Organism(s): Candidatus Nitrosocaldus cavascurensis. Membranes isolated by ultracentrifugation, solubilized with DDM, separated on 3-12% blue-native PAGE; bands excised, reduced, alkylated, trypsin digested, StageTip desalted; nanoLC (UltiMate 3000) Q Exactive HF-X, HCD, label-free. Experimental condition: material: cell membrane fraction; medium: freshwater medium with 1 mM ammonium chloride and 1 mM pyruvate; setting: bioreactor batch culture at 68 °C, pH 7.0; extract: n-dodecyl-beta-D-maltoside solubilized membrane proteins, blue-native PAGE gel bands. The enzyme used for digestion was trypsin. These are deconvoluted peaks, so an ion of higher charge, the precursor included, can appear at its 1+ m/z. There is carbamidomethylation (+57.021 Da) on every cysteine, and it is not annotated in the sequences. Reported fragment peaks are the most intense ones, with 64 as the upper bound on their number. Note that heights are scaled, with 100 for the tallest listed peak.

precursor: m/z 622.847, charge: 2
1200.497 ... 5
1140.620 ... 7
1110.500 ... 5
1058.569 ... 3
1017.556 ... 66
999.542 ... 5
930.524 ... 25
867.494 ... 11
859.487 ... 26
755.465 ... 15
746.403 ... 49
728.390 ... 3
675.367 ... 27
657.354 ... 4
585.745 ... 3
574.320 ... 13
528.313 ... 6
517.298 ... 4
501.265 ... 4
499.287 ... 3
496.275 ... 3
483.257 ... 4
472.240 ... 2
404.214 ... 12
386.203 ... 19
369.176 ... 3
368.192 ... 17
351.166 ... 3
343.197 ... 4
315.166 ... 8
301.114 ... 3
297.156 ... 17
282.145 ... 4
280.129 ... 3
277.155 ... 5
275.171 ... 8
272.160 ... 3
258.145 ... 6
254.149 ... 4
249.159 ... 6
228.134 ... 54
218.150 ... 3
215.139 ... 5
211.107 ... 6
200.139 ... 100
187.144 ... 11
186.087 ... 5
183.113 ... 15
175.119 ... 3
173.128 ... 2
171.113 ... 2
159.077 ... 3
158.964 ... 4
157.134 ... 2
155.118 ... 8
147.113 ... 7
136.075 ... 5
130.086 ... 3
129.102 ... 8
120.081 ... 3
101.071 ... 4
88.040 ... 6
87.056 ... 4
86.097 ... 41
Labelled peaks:
| m/z | ion |
|---|---|
| 147.113 | y1 +K |
| 275.171 | y2 +Q |
| 404.214 | y3 +E |
| 517.298 | y4 +I |
| 574.320 | y5 +G |
| 675.367 | y6 +T |
| 746.403 | y7 +A |
| 859.487 | y8 +I |
| 930.524 | y9 +A |
| 1017.556 | y10 +S |
| 228.134 | b2 +NL |
| 315.166 | b3 +S |
| 386.203 | b4 +A |
| 499.287 | b5 +I |
| 728.390 | b8 +ATG |
| 129.102 | y1-H2O |
| 130.086 | y1-NH3 |
| 258.145 | y2-NH3 |
| 657.354 | y6-H2O |
| 999.542 | y10-H2O |
| 211.107 | b2-NH3 |
| 297.156 | b3-H2O |
| 368.192 | b4-H2O |
| 369.176 | b4-NH3 |
| 87.056 | a1 |
| 200.139 | a2 |
| 159.077 | int. SA |
| 171.113 | int. GI |
| 254.149 | int. LSA-H2O |
| 272.160 | int. LSA |
| 343.197 | int. SAIA |
| 86.097 | imm. L/I |
| 101.071 | imm. Q |
First choice: NLSAIATGIEQK
Match probability: 99%
Backbone bonds with an ion: 10 of 11
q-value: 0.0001
Order not shown by the fragments: N1-L2